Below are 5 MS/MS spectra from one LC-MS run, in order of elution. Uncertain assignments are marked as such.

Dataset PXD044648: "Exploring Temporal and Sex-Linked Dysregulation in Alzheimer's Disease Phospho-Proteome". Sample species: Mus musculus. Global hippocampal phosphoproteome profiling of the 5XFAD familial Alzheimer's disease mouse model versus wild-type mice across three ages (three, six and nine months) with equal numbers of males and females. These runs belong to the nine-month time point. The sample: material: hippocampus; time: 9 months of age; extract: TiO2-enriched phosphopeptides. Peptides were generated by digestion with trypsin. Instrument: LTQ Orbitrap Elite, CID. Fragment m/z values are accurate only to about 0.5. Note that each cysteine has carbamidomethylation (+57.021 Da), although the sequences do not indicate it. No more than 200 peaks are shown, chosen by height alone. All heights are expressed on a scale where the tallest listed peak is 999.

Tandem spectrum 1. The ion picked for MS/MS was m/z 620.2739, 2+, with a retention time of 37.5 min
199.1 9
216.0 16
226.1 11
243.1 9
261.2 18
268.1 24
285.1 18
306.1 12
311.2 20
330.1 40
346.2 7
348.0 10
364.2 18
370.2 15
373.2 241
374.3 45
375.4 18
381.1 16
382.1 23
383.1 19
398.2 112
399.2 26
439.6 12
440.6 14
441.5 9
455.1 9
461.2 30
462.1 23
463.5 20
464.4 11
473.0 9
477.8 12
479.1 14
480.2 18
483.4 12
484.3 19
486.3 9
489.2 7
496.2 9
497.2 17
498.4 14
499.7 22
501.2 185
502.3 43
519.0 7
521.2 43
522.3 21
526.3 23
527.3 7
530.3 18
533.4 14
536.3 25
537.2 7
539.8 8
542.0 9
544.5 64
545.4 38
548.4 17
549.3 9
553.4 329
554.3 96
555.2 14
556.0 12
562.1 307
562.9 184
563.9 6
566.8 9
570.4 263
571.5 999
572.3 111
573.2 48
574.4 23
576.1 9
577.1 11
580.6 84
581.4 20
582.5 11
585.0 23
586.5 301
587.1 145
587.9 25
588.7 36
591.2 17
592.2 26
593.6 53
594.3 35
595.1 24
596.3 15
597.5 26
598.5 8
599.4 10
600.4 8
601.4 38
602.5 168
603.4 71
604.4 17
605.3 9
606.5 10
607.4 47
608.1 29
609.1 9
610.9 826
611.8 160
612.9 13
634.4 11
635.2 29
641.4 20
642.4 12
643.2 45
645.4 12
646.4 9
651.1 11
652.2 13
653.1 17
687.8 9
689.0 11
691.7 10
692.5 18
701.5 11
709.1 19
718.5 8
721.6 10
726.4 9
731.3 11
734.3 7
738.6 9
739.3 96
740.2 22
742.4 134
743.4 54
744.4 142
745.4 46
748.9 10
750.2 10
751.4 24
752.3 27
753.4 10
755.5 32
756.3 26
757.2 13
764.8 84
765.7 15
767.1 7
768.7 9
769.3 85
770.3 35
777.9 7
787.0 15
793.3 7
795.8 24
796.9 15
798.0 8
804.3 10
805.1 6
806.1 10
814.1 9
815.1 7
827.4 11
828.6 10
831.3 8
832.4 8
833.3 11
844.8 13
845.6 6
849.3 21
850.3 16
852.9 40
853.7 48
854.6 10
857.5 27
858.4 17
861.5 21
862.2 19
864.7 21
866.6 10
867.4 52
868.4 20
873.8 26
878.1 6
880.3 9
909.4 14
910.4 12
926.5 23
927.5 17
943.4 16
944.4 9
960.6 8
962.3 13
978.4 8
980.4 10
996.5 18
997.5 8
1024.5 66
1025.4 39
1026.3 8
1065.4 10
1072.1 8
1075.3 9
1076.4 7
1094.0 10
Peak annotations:
y3: 373.2
y3 isotope: 374.3
b4-H3PO4: 398.2
b4-H3PO4 isotope: 399.2
y4: 501.2
y4 isotope: 502.3
b5-H3PO4: 526.3
b5-H3PO4 isotope: 527.3
p-H3PO4 2+: 571.5
p-H2O 2+: 610.9
b6: 739.3
b6 isotope: 740.2
y6: 744.4
y6 isotope: 745.4
b7-H3PO4: 769.3
b7-H3PO4 isotope: 770.3
b7-H2O: 849.3
y7: 857.5
y7 isotope: 858.4
b7: 867.4
b7 isotope: 868.4
y8-H3PO4: 926.5
y8-H3PO4 isotope: 927.5
y8: 1024.5
y8 isotope: 1025.4
Candidates:
1. SQS(+79.97)LQDQPTR, 85%
2. S(+79.97)QSLQDQPTR, 10%
Monoisotopic mass: 1238.5292 Da | Protein's organism: Mus musculus

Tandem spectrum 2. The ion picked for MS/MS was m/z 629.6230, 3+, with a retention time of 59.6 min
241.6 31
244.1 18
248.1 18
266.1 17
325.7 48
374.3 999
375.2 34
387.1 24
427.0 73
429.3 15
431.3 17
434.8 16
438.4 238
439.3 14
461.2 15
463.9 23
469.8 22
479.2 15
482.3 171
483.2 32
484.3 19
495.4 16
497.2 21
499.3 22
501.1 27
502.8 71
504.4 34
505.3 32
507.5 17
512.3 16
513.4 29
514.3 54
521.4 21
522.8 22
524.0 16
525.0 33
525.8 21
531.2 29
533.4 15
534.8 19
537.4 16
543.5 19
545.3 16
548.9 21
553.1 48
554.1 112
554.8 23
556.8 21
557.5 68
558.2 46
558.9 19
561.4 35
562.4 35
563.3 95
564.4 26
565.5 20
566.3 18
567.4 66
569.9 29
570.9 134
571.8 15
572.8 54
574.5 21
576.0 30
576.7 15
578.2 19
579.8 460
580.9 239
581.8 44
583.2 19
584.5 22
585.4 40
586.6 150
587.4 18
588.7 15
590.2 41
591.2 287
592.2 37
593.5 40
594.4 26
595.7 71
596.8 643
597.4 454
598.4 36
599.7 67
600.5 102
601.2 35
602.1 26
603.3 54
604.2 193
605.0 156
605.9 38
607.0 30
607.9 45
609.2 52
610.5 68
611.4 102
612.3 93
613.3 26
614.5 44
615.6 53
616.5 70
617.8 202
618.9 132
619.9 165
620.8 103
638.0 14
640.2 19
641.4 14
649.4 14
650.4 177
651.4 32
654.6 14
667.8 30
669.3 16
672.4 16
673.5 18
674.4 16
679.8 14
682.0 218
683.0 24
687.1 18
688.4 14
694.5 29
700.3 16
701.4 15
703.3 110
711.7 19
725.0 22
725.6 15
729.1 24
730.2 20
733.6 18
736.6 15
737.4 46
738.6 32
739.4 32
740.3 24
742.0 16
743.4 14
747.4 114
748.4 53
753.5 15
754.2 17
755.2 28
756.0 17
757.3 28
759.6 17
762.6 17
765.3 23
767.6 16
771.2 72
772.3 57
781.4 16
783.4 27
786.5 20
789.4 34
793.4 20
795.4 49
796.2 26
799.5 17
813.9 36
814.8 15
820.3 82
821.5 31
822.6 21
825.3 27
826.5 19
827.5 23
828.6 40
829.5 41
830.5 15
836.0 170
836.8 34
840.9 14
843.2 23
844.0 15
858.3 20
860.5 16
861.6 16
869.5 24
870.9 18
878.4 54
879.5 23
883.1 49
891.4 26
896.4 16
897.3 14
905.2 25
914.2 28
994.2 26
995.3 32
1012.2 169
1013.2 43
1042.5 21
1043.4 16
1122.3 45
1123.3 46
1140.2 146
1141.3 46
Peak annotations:
y7 2+: 374.3
y8 2+: 438.4
y4: 482.3
y4 isotope: 483.2
b9 2+: 570.9
y15 3+: 586.6
p-H3PO4 3+: 596.8
y6: 650.4
y6 isotope: 651.4
y12 2+: 682.0
b12 2+: 703.3
y7: 747.4
y7 isotope: 748.4
b8: 1012.2
b8 isotope: 1013.2
b9: 1140.2
b9 isotope: 1141.3
Candidates:
1. (+42.01)-SDS(+79.97)LDNEEKPPAPPLR, 50%
2. (+42.01)-S(+79.97)DSLDNEEKPPAPPLR, 45%
Protein's organism: Mus musculus

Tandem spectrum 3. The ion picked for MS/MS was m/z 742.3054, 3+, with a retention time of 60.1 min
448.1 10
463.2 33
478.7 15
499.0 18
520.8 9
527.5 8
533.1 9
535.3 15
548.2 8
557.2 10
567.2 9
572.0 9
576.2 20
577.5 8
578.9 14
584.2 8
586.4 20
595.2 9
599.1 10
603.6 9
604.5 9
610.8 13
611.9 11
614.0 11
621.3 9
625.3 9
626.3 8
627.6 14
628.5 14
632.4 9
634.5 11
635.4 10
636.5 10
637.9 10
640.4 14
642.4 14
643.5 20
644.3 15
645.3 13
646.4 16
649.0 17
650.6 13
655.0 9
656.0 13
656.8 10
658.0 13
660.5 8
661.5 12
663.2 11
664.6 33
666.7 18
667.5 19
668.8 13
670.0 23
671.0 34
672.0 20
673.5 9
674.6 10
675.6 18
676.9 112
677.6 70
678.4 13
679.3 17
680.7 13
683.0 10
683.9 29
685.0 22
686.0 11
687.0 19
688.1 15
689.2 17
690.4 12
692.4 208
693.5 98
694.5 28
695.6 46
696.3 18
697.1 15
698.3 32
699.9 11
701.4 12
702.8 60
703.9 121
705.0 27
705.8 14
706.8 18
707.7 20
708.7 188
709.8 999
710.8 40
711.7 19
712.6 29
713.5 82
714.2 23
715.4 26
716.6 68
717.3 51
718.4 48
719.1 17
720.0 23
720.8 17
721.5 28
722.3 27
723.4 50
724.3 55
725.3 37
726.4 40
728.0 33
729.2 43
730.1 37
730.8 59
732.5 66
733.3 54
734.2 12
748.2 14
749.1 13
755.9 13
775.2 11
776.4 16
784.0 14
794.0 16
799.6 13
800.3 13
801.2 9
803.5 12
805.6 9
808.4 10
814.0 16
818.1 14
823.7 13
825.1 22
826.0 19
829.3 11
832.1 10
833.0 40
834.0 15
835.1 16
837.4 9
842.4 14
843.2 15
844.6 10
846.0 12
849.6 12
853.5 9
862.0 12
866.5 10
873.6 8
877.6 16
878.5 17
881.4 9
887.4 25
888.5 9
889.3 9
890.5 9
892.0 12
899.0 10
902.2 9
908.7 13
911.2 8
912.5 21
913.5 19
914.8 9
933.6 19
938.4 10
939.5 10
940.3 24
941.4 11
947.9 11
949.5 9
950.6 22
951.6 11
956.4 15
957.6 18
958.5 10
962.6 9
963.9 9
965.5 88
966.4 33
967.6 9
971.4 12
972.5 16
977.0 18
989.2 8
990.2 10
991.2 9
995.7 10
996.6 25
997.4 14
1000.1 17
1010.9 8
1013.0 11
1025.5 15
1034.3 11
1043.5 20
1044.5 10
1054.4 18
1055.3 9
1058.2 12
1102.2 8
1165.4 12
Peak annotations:
y3: 463.2
y4: 576.2
b13-H3PO4 2+: 664.6
y11 2+: 692.4
p-H3PO4 3+: 709.8
b13 2+: 713.5
b16-H3PO4 2+: 833.0
Candidates:
1. KPPEFEGGESLS(+79.97)SGS(+79.97)LCQR, 45%
2. KPPEFEGGESLS(+79.97)S(+79.97)GSLCQR, 30%
3. KPPEFEGGESLSS(+79.97)GS(+79.97)LCQR, 15%
Protein's organism: Mus musculus

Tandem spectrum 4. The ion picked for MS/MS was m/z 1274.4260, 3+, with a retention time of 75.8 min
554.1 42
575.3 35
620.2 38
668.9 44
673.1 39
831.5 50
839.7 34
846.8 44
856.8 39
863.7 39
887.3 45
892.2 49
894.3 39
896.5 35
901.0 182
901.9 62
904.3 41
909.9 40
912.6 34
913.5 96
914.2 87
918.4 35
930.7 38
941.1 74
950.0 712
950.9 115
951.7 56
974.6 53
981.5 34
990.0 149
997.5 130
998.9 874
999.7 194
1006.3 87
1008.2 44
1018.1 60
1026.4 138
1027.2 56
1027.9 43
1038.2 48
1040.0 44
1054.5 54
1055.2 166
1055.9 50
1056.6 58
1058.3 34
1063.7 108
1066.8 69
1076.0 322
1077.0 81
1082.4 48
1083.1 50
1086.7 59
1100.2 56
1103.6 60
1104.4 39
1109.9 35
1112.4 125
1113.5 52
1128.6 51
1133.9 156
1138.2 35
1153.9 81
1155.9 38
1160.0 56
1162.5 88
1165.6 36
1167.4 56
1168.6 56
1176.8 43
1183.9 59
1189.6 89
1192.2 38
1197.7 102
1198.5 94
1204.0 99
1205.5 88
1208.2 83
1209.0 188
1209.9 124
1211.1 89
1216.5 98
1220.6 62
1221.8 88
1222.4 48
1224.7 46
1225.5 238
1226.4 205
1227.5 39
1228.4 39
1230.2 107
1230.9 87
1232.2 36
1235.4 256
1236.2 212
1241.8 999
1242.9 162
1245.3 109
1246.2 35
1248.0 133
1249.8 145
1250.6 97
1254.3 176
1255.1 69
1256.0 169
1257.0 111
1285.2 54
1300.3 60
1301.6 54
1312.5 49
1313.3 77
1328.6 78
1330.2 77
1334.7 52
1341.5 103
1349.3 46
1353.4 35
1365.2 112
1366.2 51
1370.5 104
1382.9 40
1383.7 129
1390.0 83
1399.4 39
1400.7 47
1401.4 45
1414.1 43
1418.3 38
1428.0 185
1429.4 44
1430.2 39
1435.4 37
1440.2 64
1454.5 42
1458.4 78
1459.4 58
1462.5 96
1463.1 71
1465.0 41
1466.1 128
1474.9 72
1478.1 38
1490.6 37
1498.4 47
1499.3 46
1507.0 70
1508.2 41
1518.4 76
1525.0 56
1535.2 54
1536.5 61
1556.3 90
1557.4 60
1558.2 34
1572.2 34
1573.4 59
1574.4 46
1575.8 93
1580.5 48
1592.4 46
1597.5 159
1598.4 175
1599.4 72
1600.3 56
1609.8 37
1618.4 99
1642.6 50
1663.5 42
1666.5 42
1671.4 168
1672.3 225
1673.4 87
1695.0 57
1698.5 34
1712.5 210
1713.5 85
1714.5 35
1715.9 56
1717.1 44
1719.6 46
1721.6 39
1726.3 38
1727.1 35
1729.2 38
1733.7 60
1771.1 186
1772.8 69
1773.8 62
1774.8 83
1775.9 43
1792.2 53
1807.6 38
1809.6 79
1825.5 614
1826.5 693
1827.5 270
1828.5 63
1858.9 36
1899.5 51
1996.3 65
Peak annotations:
y5: 673.1
b16 2+: 913.5
y16 2+ or y17-H3PO4 2+: 950.0
y17 2+: 998.9
y18-H3PO4 2+: 1006.3
b18 2+: 1026.4
y18 2+: 1055.2
b19 2+: 1076.0
y8: 1083.1
y9-H3PO4: 1100.2
b20 2+: 1133.9
y20 2+: 1162.5
b22 2+: 1197.7
y32 3+: 1225.5
y22-H3PO4 2+: 1235.4
p-H3PO4 3+: 1241.8
b11: 1254.3
b11 isotope: 1255.1
y10: 1313.3
y11-H3PO4: 1330.2
y24 2+ or b25 2+: 1370.5
y25-H2O 2+: 1390.0
y12-H3PO4: 1401.4
y13-H3PO4: 1458.4
y13-H3PO4 isotope: 1459.4
b13: 1498.4
y13: 1556.3
y13 isotope: 1557.4
y14-H3PO4: 1573.4
y14-H3PO4 isotope: 1574.4
b14: 1597.5
y28 2+: 1598.4
y14: 1671.4
b15: 1712.5
b15 isotope: 1713.5
b16: 1825.5
b16 isotope: 1826.5
y16: 1899.5
Candidates:
1. FSEMMDHM(+15.99)GGDEDVDLPEVDGADDDS(+79.97)QDS(+79.97)DDEK, 50%
2. FSEM(+15.99)MDHMGGDEDVDLPEVDGADDDS(+79.97)QDS(+79.97)DDEK, 20%
3. FSEMM(+15.99)DHMGGDEDVDLPEVDGADDDS(+79.97)QDS(+79.97)DDEK, 20%
Protein's organism: Mus musculus

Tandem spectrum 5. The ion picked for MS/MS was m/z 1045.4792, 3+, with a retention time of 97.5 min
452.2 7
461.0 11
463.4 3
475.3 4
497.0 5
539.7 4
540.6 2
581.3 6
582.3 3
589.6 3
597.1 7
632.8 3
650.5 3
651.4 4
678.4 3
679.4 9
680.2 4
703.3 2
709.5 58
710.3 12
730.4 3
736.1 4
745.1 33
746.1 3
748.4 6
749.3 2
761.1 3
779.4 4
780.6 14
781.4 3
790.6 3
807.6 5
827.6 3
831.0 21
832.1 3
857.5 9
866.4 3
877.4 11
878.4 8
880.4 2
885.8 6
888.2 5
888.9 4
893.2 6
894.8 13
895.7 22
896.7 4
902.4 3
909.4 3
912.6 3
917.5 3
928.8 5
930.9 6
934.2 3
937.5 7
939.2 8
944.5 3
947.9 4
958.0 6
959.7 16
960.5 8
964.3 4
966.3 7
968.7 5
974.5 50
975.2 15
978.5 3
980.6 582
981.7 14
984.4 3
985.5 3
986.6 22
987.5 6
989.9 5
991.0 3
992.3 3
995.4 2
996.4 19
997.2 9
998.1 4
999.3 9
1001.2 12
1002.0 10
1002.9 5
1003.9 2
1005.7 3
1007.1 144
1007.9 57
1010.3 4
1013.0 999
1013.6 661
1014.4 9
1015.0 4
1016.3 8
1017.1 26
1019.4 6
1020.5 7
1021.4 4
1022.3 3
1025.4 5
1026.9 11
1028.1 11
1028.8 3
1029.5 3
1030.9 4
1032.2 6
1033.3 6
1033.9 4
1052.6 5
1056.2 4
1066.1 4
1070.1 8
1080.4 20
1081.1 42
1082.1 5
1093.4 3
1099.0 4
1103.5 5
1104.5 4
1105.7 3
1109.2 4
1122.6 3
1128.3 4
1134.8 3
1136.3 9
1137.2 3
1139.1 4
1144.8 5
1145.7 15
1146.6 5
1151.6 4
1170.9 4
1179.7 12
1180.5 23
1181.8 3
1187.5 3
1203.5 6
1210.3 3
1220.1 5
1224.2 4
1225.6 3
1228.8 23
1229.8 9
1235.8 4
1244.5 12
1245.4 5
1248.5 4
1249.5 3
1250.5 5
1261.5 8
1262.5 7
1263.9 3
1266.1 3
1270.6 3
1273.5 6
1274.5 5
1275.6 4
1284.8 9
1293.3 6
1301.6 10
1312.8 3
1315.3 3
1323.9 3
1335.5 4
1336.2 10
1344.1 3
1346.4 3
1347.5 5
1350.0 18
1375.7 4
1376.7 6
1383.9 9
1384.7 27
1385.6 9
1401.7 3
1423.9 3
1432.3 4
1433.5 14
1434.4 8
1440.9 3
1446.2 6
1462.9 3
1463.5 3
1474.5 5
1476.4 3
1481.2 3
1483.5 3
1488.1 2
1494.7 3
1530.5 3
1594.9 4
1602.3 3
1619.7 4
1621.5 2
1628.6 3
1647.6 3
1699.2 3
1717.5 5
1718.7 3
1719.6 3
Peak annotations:
y12 2+: 709.5
y13 2+: 745.1
y15 2+: 831.0
y8-NH3: 974.5
y19-H2O 2+: 1007.1
p-H3PO4 3+: 1013.0
b23-H3PO4 2+: 1180.5
y23 2+: 1228.8
Candidates:
1. RLS(+79.97)LES(+79.97)EGANEGATAAPELSALEEAFRR, 90%
Monoisotopic mass: 3133.4119 Da | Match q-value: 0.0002 | Protein's organism: Mus musculus